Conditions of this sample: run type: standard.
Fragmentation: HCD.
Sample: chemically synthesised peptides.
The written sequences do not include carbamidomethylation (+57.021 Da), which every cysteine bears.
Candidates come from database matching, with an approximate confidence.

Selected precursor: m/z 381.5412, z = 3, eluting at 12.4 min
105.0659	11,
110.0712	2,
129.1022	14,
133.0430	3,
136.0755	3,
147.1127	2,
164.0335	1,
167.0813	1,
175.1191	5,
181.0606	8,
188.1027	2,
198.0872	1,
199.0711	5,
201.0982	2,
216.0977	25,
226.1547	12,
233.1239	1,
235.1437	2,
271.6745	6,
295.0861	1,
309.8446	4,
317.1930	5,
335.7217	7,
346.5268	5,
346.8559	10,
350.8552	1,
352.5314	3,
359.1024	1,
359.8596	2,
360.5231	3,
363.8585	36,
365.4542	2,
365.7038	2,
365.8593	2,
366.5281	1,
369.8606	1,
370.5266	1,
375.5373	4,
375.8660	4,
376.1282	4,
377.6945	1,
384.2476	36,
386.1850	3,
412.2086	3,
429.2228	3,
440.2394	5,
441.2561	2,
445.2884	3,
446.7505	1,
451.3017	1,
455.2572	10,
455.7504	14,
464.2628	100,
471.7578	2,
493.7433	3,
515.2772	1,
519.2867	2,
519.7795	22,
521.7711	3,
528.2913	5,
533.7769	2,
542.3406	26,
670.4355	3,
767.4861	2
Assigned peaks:
* 175.1191 = y1
* 317.1930 = y3
* 445.2884 = y4
* 542.3406 = y5
* 271.6745 = y5^2+
* 670.4355 = y6
* 335.7217 = y6^2+
* 767.4861 = y7
* 384.2476 = y7^2+
* 464.2628 = y8^2+
* 309.8446 = y8^3+
* 528.2913 = y9^2+
* 352.5314 = y9^3+
* 216.0977 = b2
* 376.1282 = b3
* 455.7504 = y8-17^2+
* 519.7795 = y9-17^2+
* 198.0872 = b2-18
* 199.0711 = b2-17
* 359.1024 = b3-17
* 188.1027 = a2
* 375.5373 = parent-18^3+
* 375.8660 = parent-17^3+
* 226.1547 = int. PK
* 386.1850 = int. CPK
* 451.3017 = int. PKPK
* 133.0430 = immonium C(cam)
Likeliest peptide: SQCPKPKAAR [0.99]
PTMs: only the fixed ones | Elemental formula: C47H83N17O14S | Calculated monoisotopic mass: 1141.6026 Da | Error: -0.7 ppm | Intensity explained: 67% | Neutral mass: 1141.602 Da